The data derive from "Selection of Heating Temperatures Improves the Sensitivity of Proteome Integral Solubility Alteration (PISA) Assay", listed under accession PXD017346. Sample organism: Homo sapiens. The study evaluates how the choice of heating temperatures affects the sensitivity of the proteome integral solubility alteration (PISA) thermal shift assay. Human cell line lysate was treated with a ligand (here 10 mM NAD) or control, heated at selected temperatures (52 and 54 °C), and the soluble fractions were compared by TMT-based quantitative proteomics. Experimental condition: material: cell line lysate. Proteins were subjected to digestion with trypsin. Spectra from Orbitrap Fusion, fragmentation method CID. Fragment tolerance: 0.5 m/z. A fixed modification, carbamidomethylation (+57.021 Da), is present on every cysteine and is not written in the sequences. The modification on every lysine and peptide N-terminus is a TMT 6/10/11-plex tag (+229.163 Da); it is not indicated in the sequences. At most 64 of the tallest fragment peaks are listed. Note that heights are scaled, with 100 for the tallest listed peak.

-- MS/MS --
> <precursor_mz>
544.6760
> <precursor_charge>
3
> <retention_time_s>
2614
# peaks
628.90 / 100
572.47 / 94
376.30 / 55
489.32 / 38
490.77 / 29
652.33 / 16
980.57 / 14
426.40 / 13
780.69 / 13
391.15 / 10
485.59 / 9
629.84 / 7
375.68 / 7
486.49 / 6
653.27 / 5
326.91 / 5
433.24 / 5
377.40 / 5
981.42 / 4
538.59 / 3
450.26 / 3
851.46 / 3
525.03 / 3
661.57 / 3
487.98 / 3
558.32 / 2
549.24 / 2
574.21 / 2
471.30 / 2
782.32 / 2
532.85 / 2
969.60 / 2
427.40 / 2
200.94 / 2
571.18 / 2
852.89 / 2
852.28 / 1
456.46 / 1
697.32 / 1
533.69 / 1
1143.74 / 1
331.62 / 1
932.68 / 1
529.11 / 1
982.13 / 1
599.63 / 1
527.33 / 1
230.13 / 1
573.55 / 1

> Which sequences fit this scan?
LLAGPVAEYLK (99%)

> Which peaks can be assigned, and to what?
326.91 y3^2 | 376.30 y1 | 377.40 y1 M+1 | 391.15 b6^2 or y4^2 | 426.40 b7^2 | 471.30 y2-H2O | 489.32 y2 | 490.77 b8^2 | 525.03 y7^2 | 572.47 b9^2 | 628.90 b10^2 | 652.33 y3 | 653.27 y3 M+1 | 780.69 b6 | 851.46 b7 | 852.28 b7 M+1 | 980.57 b8 | 981.42 b8 M+1

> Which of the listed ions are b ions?
b6, b7, b8, b9 and b10.

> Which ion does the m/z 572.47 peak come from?
Ion b9^2 is the peak at m/z 572.47: the first 9 residues (LLAGPVAEY), charge 2+.

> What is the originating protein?
Adenylyl cyclase-associated protein 1 (CAP1, Q01518), residues 50 to 60.